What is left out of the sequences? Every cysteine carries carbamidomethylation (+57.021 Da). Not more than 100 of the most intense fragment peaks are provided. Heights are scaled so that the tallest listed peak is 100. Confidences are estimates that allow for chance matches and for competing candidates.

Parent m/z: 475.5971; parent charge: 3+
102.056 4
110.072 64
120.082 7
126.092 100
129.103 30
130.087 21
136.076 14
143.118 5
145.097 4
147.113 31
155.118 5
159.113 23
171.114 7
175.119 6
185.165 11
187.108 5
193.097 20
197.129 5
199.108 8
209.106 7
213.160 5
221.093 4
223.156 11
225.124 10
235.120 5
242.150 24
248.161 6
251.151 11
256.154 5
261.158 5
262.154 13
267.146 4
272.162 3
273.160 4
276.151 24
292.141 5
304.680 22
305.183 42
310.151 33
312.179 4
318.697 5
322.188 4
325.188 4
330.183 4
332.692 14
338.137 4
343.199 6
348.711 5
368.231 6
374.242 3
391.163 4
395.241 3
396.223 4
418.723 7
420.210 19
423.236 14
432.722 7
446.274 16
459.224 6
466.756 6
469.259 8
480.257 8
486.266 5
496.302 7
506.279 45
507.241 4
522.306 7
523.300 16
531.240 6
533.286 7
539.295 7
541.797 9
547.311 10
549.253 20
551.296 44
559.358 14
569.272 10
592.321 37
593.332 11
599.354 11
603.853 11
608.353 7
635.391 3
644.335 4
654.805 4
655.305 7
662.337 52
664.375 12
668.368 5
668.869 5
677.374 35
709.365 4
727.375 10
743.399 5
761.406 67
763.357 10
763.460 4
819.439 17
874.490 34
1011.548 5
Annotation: 147.113 -> y1, 248.161 -> y2, 305.183 -> y3, 420.210 -> y4, 549.253 -> y5, 662.337 -> y6, 761.406 -> y7, 874.490 -> y8, 1011.548 -> y9, 506.279 -> y9²⁺, 541.797 -> y10²⁺, 592.321 -> y11²⁺, 677.374 -> y12²⁺, 242.150 -> b2, 343.199 -> b3, 551.296 -> b5, 276.151 -> b5²⁺, 664.375 -> b6, 332.692 -> b6²⁺, 129.103 -> y1-H2O, 130.087 -> y1-NH3, 531.240 -> y5-H2O, 743.399 -> y7-H2O, 668.368 -> y12-H2O²⁺, 225.124 -> b2-NH3, 325.188 -> b3-H2O, 396.223 -> b4-H2O, 199.108 -> b4-NH3²⁺, 533.286 -> b5-H2O, 267.146 -> b5-H2O²⁺, 523.300 -> a5, 185.165 -> IV-CO internal, 213.160 -> IV internal, 223.156 -> HI-CO internal, 251.151 -> HI internal, 272.162 -> K[+42.0106]T internal, 292.141 -> TAH-H2O internal, 310.151 -> TAH internal, 322.188 -> AHI internal, 423.236 -> TAHI internal, 480.257 -> K[+42.0106]TAH internal, 102.056 -> immonium E, 110.072 -> immonium H, 126.092 -> immonium K(ac)-NH3, 143.118 -> immonium K(ac), 668.869 -> y12-H2O²⁺ isotope
Top candidate: AK[+42.0106]TAHIVLEDGTK (prob. 90%)
Mods: acetylation on K2
Molecular formula: C62H105N17O21
Monoisotopic mass: 1423.7671 Da
Precursor mass error: +1.7 ppm
Share of listed intensity explained: 69%
Backbone bonds with an ion: 12 of 12
From protein: Carbamoyl-phosphate synthase [ammonia], mitochondrial (Cps1, Q8C196)
Position in protein: 43-55
Order not fixed by the main ion series: none

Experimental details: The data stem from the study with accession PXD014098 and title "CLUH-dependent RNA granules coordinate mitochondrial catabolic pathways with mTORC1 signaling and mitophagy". The sample under study is from Mus musculus. Recorded for this sample: material: primary hepatocytes; genotype: liver-specific Cluh knockout. Enzyme used for proteolysis: trypsin. Instrument = Q Exactive; fragmentation = HCD.